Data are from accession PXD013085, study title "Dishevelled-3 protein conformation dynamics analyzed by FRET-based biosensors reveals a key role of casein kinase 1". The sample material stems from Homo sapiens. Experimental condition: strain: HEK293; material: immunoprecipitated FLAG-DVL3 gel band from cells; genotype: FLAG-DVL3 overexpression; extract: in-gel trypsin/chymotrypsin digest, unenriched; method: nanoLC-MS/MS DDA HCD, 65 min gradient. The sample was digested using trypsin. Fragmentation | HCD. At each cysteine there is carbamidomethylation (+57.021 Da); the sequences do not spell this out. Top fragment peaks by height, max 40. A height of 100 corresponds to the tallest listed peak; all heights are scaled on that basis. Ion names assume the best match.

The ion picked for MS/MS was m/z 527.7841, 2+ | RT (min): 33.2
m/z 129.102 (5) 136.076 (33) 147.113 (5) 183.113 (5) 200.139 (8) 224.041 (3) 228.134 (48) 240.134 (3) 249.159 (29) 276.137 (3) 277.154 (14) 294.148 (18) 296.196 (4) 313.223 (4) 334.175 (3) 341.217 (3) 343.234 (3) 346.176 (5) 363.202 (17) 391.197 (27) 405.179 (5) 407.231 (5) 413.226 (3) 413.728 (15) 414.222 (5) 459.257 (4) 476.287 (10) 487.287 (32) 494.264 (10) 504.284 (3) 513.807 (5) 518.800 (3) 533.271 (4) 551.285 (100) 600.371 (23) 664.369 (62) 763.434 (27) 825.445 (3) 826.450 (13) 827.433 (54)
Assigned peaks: y5 551.285, y6 664.369, y7 827.433, b3 228.134, imm. Y 136.076, y5-CH4SO 487.287, int. IY-CO 249.159, y7-CH4SO 763.434, b4 391.197, y6-CH4SO 600.371, y2 294.148, a4 363.202, int. IY 277.154, a5 476.287, y4 494.264, a3 200.139, y7²⁺ 414.222, y1-H2O 129.102, y1 147.113, y3 407.231, int. GSIM(ox) 405.179, y5-H2O 533.271, b5 504.284, y3-CH4SO 343.234, y2-H2O 276.137, int. GIY 334.175
Call: GGIYIGSIM(ox)K (almost certain)
Modified residues: oxidation on M9
Formula: C47H79N11O14S
Calculated monoisotopic mass: 1053.5529 Da
Precursor mass error: +0.7 ppm
Intensity explained: 88%
Bond coverage: 7 of 9
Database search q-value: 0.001